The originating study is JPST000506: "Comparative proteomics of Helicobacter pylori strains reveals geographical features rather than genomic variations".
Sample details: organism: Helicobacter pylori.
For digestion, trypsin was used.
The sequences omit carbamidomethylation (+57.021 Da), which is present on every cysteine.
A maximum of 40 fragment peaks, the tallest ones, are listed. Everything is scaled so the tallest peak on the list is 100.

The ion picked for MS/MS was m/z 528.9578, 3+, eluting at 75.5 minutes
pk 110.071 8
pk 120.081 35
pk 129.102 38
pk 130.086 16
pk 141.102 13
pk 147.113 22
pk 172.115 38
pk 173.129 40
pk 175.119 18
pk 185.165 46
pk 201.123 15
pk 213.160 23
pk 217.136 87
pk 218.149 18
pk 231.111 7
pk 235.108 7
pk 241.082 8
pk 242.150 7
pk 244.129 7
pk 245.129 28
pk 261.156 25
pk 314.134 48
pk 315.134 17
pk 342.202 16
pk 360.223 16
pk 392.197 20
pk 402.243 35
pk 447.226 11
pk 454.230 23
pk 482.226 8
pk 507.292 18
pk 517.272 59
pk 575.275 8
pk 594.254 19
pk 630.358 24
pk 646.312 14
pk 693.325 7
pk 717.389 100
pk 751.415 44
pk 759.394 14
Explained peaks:
* 175.119 = y1
* 185.165 = a2
* 213.160 = b2
* 244.129 = internal GVS
* 342.202 = b3
* 402.243 = y3
* 517.272 = y4
* 630.358 = y5
* 717.389 = y6
Candidates, best first:
- LVELQEGVSLDQVR [confident]
Mods: none
Precursor error: -0.2 ppm
Neutral mass: 1583.852 Da
Stretches of unproven order: L1-V2, L4-V8, Q12-V13